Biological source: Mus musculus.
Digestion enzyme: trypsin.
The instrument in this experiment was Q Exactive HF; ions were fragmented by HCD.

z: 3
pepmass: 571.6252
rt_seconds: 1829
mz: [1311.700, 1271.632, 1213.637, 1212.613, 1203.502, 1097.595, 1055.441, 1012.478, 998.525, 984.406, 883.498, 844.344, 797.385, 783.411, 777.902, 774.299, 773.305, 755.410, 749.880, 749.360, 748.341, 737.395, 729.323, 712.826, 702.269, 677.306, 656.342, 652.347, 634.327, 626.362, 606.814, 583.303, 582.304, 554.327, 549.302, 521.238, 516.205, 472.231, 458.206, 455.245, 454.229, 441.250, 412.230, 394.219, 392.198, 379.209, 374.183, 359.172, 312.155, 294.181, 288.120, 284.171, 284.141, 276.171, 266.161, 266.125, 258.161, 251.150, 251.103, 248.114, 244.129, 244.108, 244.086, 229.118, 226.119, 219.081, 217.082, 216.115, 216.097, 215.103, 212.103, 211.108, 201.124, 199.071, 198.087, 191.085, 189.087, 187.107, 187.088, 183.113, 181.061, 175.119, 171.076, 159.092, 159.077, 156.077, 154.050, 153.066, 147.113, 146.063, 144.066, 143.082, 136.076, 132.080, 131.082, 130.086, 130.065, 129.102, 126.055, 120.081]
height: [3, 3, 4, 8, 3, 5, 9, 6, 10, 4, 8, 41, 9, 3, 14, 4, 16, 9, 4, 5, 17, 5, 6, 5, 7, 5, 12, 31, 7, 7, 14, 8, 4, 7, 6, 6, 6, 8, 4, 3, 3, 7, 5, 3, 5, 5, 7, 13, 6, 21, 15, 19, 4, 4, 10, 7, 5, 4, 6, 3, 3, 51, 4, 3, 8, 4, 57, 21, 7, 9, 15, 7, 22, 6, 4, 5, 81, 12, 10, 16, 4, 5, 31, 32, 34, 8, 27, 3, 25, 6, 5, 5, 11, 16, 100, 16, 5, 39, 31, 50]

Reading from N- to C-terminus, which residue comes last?
Lysine (K).

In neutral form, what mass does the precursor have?
Neutral mass: 1711.854 Da; formula: (m/z − 1.00728) × 3.

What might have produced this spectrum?
SAGWVDVDKETLQHK (high, 99%)

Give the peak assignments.
131.082: a2+, 129.102: y1-H2O+, 159.077: b2+, 159.092: Imm-W, 147.113: y1+, 284.171: y2+, 130.086: y1-NH3+, 606.814: y10++, 777.902: y13++, 656.342: y11++, 998.525: y8+, 266.161: y2-H2O+, 755.410: y6+, 1212.613: y10+, 883.498: y7+, 626.362: y5+, 216.097: b3+, 549.302: y9++, 1097.595: y9+, 737.395: y6-H2O+, 379.209: internal-LQH, 412.230: y3+, 198.087: b3-H2O+, 458.206: internal-GWVD, 1311.700: y11+, 394.219: y3-H2O+

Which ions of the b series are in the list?
b2 and b3.

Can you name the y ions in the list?
y1, y2, y3, y5, y6, y7, y8, y9, y10, y11 and y13.